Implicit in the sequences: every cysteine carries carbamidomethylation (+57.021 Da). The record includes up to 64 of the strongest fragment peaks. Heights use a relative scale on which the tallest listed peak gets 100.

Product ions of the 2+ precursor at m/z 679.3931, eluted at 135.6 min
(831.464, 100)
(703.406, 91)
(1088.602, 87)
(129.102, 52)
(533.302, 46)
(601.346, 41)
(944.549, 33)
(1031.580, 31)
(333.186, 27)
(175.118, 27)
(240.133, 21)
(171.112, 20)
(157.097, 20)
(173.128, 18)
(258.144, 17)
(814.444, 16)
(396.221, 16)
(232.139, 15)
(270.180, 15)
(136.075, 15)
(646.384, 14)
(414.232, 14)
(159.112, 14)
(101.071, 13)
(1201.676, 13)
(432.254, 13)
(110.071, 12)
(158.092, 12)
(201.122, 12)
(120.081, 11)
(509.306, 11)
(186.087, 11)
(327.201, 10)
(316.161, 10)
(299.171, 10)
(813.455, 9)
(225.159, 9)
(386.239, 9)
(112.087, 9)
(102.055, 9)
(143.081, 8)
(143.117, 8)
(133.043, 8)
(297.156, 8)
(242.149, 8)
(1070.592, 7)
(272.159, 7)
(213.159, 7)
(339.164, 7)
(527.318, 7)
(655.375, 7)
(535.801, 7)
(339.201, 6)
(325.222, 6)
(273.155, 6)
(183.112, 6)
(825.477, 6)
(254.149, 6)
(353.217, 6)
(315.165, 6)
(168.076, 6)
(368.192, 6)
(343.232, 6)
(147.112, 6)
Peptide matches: {"GVIGSIQGITVTGR": "secure, 99%"}
Modifications: none
Molecular formula: C58H104N18O19
Monoisotopic mass: 1356.7725 Da
Explained intensity: 86%
Cleavages seen: 12 of 13
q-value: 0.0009
Source protein: Bm5638 (Bm5638, A0A0J9XNP2)
Protein's organism: Brugia malayi
Observed mass: 1356.772 Da
Order taken from the database: G1-V2
Marked peaks: 101.071: Q immonium, 112.087: R-NH3 immonium, 129.102: a2, 143.117: IG-CO internal, 157.097: b2, 158.092: y1-NH3, 171.112: IG internal, 173.128: SI-CO internal, 175.118: y1, 183.112: SI-H2O internal, 186.087: QG internal, 201.122: SI internal, 213.159: VI internal, 232.139: y2, 240.133: IGS-H2O internal, 242.149: IQ internal, 254.149: GIT-H2O internal, 258.144: IGS internal, 270.180: b3, 272.159: GIT internal, 299.171: IQG internal, 316.161: y3-NH3, 327.201: b4, 333.186: y3, 386.239: a5, 396.221: b5-H2O, 414.232: b5, 432.254: y4, 509.306: b6-H2O, 527.318: b6, 533.302: y5, 535.801: y11-H2O++, 601.346: y12++, 646.384: y6, 655.375: b7, 703.406: y7, 813.455: y8-H2O, 814.444: y8-NH3, 825.477: b9, 831.464: y8, 944.549: y9, 1031.580: y10, 1070.592: y11-H2O, 1088.602: y11, 1201.676: y12

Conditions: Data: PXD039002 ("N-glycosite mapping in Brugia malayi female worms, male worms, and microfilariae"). The sample was sourced from Brugia malayi. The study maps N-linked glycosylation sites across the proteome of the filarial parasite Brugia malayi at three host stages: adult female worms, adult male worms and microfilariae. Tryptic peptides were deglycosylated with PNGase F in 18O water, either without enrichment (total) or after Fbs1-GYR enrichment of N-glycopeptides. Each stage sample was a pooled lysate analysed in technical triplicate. Sample details: material: whole worms; time: adult male; treatment: PNGase F deglycosylation in 18O water; extract: total tryptic peptides (no enrichment). Digestion protease: trypsin. The mass spectrometer was Q Exactive.